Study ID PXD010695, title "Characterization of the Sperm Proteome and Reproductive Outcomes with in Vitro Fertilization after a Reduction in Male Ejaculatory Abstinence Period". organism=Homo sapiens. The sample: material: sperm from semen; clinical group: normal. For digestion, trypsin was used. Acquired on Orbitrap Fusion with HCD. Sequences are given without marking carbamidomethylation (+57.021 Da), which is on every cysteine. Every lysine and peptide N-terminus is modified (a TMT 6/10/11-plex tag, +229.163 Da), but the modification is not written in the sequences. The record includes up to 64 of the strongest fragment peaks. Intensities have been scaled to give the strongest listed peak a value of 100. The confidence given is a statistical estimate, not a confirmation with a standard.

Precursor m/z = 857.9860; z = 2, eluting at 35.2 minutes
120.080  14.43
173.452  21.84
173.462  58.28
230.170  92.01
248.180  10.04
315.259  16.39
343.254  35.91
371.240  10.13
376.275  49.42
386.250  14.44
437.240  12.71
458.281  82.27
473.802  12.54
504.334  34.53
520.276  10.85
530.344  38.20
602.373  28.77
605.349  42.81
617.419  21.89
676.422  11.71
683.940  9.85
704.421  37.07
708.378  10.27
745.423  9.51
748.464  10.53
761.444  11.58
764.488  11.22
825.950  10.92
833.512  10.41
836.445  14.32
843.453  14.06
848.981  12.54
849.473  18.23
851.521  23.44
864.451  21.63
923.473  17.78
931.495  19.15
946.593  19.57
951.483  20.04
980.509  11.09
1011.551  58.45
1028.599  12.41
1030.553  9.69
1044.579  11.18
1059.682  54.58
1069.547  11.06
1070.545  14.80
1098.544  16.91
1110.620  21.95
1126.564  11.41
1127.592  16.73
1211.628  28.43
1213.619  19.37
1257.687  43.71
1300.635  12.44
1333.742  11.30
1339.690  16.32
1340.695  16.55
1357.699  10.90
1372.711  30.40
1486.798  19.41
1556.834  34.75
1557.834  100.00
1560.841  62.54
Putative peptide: LDFVCSFLQK
Confidence in the match: confident
Other candidates: -
Modifications: only the fixed ones
Molecular formula: C74[13C]8H129N15[15N]2O20S
Error: +2.6 ppm
Share of listed intensity explained: 50%
Bond coverage: 9 of 9
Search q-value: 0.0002
Protein: Nuclear mitotic apparatus protein 1 (NUMA1, Q14980)
Organism: Homo sapiens
Observed mass: 1713.957 Da
Stretches of unproven order: none
Ion assignments:
120.080  14.43 Imm-F
173.452  21.84 unknown
173.462  58.28 unknown
230.170  92.01 tag ion
248.180  10.04 unknown
315.259  16.39 a1
343.254  35.91 b1
371.240  10.13 unknown
376.275  49.42 y1
386.250  14.44 unknown
437.240  12.71 unknown
458.281  82.27 b2
473.802  12.54 unknown
504.334  34.53 y2
520.276  10.85 unknown
530.344  38.20 unknown
602.373  28.77 unknown
605.349  42.81 b3
617.419  21.89 y3
676.422  11.71 a4
683.940  9.85 unknown
704.421  37.07 b4
708.378  10.27 unknown
745.423  9.51 unknown
748.464  10.53 unknown
761.444  11.58 unknown
764.488  11.22 y4
825.950  10.92 unknown
833.512  10.41 y5-18
836.445  14.32 unknown
843.453  14.06 unknown
848.981  12.54 p-18^2
849.473  18.23 p-17^2
851.521  23.44 y5
864.451  21.63 b5
923.473  17.78 unknown
931.495  19.15 unknown
946.593  19.57 unknown
951.483  20.04 b6
980.509  11.09 unknown
1011.551  58.45 y6
1028.599  12.41 unknown
1030.553  9.69 unknown
1044.579  11.18 unknown
1059.682  54.58 unknown
1069.547  11.06 unknown
1070.545  14.80 unknown
1098.544  16.91 b7
1110.620  21.95 y7
1126.564  11.41 unknown
1127.592  16.73 unknown
1211.628  28.43 b8
1213.619  19.37 unknown
1257.687  43.71 y8
1300.635  12.44 unknown
1333.742  11.30 unknown
1339.690  16.32 b9
1340.695  16.55 b9+i
1357.699  10.90 unknown
1372.711  30.40 y9
1486.798  19.41 unknown
1556.834  34.75 unknown
1557.834  100.00 unknown
1560.841  62.54 unknown